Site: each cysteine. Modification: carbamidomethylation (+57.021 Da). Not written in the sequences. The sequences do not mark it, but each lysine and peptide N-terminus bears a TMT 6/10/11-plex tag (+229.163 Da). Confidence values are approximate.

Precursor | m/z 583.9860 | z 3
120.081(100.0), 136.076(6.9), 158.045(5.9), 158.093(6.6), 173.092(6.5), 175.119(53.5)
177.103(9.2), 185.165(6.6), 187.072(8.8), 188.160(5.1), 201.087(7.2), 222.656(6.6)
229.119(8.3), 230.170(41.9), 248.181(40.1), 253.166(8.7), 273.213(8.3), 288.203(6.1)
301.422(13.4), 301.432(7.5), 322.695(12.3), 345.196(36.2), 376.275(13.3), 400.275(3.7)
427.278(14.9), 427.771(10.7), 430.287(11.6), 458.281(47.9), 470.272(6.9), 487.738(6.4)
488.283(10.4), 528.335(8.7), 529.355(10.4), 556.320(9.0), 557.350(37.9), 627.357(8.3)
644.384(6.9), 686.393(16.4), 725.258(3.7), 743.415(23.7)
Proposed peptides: {"DLVEGFTDAEIRR": "almost certain"}
Modified residues: only the fixed ones
Elemental formula: C73[13C]4H125N20[15N]O25
Error: +5.8 ppm
Backbone bonds with an ion: 8 of 12
Protein: Chromodomain-helicase-DNA-binding protein 2 (Chd2, E9PZM4)
Position in protein: 1126-1138
Measured neutral mass: 1748.936 Da
Order taken from the database: F6-D8, A9-E10, I11-R12
Ions assigned: {"120.081": "imm F", "158.093": "y1-NH3", "173.092": "int. AE-CO", "175.119": "y1", "187.072": "int. EG", "201.087": "int. AE", "222.656": "y3²⁺", "229.119": "int. VE", "230.170": "intact tag", "322.695": "y5²⁺", "345.196": "b1", "427.278": "y3-NH3", "430.287": "a2", "458.281": "b2", "470.272": "int. AEIR", "529.355": "a3", "556.320": "y4-NH3", "557.350": "b3", "627.357": "y5-NH3", "644.384": "y5", "686.393": "b4", "743.415": "b5"}

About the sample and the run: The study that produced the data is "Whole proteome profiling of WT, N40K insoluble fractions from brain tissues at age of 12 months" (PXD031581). The sample was sourced from Mus musculus. Sample details: run type: fraction series; material: hippocampus; time: 12 months of age; extract: RIPA-insoluble fraction (8 M urea, 2% SDS); tmt mix: wild type and N40K transgenic; fraction: 33. Peptides were produced with trypsin as the protease. Instrument = Q Exactive HF; fragmentation = HCD.